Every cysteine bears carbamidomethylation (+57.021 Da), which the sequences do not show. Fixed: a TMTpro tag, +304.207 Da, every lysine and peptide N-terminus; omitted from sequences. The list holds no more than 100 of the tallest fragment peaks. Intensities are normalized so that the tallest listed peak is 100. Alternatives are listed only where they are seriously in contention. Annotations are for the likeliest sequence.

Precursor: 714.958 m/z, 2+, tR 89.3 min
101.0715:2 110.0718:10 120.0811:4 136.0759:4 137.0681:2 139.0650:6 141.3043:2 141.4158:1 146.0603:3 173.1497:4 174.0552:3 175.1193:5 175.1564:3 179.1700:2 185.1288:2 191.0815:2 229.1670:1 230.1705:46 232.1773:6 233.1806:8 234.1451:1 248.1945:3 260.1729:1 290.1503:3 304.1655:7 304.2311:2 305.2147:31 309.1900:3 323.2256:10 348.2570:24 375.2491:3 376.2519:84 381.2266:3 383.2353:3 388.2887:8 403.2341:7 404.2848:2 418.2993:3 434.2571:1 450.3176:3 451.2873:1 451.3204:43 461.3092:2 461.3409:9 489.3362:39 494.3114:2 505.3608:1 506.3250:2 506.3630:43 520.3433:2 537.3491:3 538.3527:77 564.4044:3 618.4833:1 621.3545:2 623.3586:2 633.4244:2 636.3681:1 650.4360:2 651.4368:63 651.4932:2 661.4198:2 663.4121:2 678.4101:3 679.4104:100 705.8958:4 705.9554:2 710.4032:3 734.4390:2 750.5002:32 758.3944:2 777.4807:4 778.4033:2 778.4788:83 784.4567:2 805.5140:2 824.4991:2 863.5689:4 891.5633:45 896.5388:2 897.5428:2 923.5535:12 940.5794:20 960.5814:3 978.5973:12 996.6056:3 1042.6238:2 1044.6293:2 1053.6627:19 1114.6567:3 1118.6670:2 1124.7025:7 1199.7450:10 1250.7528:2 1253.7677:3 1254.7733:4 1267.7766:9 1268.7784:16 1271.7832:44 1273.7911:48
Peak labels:
679.4104: b3
376.2519: b1
778.4788: b4
538.3527: y2
651.4368: y3
891.5633: b5
451.3204: y1
489.3362: b2
750.5002: y4
305.2147: cleaved tag
348.2570: a1
940.5794: y5
1053.6627: y6
978.5973: b6
923.5535: y5-NH3
461.3409: a2
304.1655: internal LW(kyn)
403.2341: internal LW(kyn)V
863.5689: a5
290.1503: internal W(kyn)V
960.5814: b6-H2O
520.3433: y2-H2O
705.9554: precursor-H2O++
633.4244: y3-H2O
ID: ALW(kyn)VISK
Match confidence: high
Modifications: oxidation to kynurenine on W3; Explained intensity: 63%; Backbone bonds with an ion: 6 of 6; Residues whose order the peaks leave open: none

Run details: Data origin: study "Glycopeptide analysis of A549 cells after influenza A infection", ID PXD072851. The digestion used trypsin. Dissociation method: HCD.